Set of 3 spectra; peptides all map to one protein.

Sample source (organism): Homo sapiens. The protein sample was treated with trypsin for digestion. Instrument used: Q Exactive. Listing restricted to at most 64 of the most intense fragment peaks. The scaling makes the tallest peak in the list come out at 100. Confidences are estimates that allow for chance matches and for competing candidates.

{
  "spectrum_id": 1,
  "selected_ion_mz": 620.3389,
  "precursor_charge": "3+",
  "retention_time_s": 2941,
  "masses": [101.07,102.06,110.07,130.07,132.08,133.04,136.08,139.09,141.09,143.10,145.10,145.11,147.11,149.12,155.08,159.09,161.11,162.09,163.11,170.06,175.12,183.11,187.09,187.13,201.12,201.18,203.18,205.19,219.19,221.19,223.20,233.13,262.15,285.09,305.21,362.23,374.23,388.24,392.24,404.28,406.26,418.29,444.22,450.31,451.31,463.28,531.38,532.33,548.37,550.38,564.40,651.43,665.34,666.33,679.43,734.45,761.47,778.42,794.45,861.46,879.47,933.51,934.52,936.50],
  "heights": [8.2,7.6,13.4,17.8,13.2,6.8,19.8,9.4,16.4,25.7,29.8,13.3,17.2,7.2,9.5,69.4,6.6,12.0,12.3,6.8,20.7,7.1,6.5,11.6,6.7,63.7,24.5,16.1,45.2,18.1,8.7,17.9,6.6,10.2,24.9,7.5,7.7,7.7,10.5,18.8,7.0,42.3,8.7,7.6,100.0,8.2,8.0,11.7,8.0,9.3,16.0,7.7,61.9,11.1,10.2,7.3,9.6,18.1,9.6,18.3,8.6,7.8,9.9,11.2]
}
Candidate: (itraq8)-SASDLTWDN(deam)LK(itraq8) (99%)
Assigned peaks:
159.09  W immonium
305.21  whole tag
392.24  b(1)
451.31  y(1)
463.28  b(2)
564.40  y(2)
665.34  b(4)
679.43  y(3)
778.42  b(5)
794.45  y(4)
861.46  b(6)-H2O
879.47  b(6)

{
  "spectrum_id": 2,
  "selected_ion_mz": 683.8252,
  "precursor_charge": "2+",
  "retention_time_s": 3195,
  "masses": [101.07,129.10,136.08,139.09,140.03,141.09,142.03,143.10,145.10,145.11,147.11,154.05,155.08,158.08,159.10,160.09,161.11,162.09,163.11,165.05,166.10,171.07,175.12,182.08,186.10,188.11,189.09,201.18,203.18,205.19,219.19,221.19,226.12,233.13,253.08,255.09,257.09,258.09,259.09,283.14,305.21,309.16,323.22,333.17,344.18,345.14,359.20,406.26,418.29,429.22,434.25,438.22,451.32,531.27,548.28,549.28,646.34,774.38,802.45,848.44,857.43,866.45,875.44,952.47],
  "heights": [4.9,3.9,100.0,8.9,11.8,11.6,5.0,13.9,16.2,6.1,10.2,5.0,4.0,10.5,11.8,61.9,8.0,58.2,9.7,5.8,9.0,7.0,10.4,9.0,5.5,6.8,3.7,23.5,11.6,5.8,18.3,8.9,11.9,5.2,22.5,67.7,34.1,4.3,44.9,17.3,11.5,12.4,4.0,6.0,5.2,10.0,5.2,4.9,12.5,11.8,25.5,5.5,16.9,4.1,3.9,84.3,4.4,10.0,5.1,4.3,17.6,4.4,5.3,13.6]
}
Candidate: (itraq8)-EDPQTFYY (99%)
Assigned peaks:
101.07  Q immonium
136.08  Y immonium
182.08  y(1)
305.21  whole tag
345.14  y(2)
406.26  a(1)
434.25  b(1)
531.27  b(2)-H2O
549.28  b(2)
646.34  b(3)
774.38  b(4)
857.43  b(5)-H2O
875.44  b(5)

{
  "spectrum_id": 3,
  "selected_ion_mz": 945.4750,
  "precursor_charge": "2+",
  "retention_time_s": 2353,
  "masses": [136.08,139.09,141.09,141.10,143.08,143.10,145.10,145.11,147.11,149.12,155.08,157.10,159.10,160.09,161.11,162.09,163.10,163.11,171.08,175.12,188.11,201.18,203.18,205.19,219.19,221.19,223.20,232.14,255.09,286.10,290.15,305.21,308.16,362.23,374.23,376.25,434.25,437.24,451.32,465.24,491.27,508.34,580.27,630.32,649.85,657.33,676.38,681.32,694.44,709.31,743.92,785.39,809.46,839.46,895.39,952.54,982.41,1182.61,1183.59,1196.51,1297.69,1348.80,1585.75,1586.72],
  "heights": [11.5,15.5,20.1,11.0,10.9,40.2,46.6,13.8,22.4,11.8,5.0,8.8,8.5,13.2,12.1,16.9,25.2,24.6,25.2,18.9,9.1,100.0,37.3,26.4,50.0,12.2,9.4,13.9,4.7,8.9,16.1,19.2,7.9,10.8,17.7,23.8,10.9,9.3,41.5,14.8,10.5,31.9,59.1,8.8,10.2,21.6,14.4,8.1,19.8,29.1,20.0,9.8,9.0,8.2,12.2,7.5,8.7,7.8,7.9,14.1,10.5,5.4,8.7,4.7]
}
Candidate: (itraq8)-C(cam)DEWSVN(deam)SVGK(itraq8) (99%)
Assigned peaks:
305.21  whole tag
437.24  a(1)
451.32  y(1)
465.24  b(1)
508.34  y(2)
580.27  b(2)
681.32  a(3)
694.44  y(4)
709.31  b(3)
809.46  y(5)
895.39  b(4)
982.41  b(5)
1196.51  b(7)

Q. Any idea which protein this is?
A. Serotransferrin (TF, P02787).

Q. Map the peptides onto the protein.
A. EDPQTFYY (108-115), CDEWSVNSVGK (374-384), SASDLTWDNLK (454-464).

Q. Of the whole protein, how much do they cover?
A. Coverage: 30 of 698 residues, 4%.